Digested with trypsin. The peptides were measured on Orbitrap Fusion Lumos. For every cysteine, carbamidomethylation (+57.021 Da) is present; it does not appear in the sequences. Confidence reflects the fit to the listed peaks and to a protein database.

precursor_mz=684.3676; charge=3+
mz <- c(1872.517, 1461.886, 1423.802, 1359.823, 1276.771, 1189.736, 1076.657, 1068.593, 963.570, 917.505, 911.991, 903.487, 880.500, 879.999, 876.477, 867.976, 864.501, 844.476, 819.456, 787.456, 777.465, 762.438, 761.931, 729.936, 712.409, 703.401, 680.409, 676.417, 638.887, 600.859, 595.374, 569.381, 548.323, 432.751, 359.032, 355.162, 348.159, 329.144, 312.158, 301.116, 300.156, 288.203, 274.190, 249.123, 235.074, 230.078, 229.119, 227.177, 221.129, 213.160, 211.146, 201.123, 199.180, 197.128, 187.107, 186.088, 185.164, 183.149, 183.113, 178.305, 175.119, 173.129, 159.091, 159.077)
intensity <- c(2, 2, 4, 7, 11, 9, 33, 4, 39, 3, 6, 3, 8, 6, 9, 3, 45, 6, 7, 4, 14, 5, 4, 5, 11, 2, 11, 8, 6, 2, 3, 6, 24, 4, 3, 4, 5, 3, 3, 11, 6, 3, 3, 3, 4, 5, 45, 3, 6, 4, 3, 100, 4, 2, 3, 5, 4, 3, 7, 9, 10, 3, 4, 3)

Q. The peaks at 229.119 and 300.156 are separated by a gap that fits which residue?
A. A gap of 71.037 fits alanine (A), residue mass 71.037.

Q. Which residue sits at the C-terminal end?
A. Arginine (R)

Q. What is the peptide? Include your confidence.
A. DLANDVM(ox)SLLVSTKPYIR
Assignment confidence: 0.99

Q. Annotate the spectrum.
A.
201.123: a2
864.501: y7
229.119: b2
963.570: y8
1076.657: y9
548.323: y4
777.465: y6
680.409: y12-64^2
1276.771: y11
301.116: int AND
712.409: y12^2
175.119: y1
876.477: y15^2
1189.736: y10
880.500: y16-64^2 isotope
676.417: y5
819.456: y14^2
300.156: b3
844.476: y15-64^2
638.887: y11^2
879.999: y16-64^2
911.991: y16^2
729.936: y13-64^2
186.088: int AN
230.078: int ND
348.159: int M(ox)SL
762.438: y13^2 isotope
432.751: y7^2
787.456: y14-64^2
185.164: int LV-28
235.074: int M(ox)S
213.160: int LV
1423.802: y12
761.931: y13^2
199.180: int LL-28
288.203: y2
903.487: y16-17^2
187.107: int VS
227.177: int LL
595.374: y10^2
703.401: y12-18^2